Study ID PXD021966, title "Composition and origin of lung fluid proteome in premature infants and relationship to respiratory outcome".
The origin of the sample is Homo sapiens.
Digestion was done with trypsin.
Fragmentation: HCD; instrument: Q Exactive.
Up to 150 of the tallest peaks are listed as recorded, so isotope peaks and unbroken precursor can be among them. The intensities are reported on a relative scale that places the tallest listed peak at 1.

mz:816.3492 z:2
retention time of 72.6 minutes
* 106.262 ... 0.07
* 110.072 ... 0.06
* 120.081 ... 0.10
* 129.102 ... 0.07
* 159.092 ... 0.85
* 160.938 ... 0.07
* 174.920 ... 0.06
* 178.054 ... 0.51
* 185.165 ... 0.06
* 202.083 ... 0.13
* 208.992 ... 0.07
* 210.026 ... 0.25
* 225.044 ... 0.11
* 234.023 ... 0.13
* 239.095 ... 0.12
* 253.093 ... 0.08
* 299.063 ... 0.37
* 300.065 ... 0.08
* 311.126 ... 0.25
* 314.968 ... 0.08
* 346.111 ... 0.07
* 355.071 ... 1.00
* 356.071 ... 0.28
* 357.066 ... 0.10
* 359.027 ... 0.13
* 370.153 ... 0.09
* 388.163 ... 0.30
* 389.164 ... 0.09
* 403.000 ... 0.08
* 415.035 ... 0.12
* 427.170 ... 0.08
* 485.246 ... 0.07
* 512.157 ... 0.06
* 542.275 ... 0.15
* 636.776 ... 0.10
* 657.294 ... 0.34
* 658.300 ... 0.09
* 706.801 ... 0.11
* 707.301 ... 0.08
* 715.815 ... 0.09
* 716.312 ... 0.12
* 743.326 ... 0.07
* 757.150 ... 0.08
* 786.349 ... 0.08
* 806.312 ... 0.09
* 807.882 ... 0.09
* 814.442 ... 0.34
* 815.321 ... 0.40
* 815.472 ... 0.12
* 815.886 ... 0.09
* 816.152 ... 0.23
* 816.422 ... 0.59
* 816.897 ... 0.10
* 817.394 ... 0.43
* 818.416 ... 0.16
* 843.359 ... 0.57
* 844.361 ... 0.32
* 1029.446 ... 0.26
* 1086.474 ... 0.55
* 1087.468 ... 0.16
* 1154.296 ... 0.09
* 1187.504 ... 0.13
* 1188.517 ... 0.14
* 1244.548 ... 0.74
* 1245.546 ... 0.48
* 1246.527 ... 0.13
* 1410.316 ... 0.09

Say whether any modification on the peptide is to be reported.
Yes - deamidation on N10.

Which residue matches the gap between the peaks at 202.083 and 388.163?
Here the gap is 186.080, a match for tryptophan (W) with its residue mass of 186.079.

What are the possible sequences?
NSWGTGWGEN(deam)GYFR
How sure: 0.99

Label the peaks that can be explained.
120.081 [imm. F], 159.092 [imm. W], 202.083 [b2], 370.153 [b3-H2O], 388.163 [b3], 389.164 [b3 iso1], 427.170 [b4-H2O], 485.246 [y3], 542.275 [y4], 657.294 [y5], 658.300 [y5 iso1], 706.801 [y12-H2O²⁺], 707.301 [y12-H2O²⁺ iso1], 715.815 [y12²⁺], 716.312 [y12²⁺ iso1], 786.349 [y6], 843.359 [y7], 844.361 [y7 iso1], 1029.446 [y8], 1086.474 [y9], 1187.504 [y10], 1188.517 [y10 iso1], 1244.548 [y11], 1245.546 [y11 iso1]